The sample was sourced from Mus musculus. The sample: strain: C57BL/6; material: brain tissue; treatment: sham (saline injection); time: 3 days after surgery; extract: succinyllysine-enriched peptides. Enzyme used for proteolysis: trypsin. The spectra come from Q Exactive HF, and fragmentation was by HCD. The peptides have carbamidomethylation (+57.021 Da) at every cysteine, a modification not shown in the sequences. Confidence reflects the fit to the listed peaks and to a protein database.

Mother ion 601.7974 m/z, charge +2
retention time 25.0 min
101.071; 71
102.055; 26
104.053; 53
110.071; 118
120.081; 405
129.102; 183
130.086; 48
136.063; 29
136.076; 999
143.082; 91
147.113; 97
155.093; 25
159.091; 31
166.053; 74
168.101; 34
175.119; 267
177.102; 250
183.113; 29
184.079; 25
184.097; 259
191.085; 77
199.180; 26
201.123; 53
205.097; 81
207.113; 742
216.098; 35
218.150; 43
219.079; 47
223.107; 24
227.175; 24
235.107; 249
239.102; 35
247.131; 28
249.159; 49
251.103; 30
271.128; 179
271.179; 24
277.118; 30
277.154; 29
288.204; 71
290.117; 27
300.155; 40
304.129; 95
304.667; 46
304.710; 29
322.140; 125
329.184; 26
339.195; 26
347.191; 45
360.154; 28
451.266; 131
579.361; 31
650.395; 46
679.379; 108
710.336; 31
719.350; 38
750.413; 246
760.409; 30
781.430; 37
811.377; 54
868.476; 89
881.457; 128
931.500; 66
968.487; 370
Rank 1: AYSMAK(succ)YLR
Match confidence: confident
Calculated mass: 1201.5801 Da; Cleavages seen: 7 of 8; Protein: Profilin-2 (Pfn2, Q9JJV2); Protein positions: 128-136; Species: Mus musculus; Precursor neutral mass: 1201.580 Da
Fragment assignments:
y1+: 175.119
y2+: 288.204
y3+: 451.266
y4+: 679.379
y5+: 750.413
y6+: 881.457
y7+: 968.487
b2+: 235.107
b3+: 322.140
y2-NH3+: 271.179
b3-H2O+: 304.129
a2+: 207.113
int(SM-CO): 191.085
int(SM): 219.079
int(YS-CO): 223.107
int(YL-CO): 249.159
int(YS): 251.103
int(YL): 277.154
int(SMA): 290.117
int(AK(succ)): 300.155
M immonium: 104.053
Y immonium: 136.076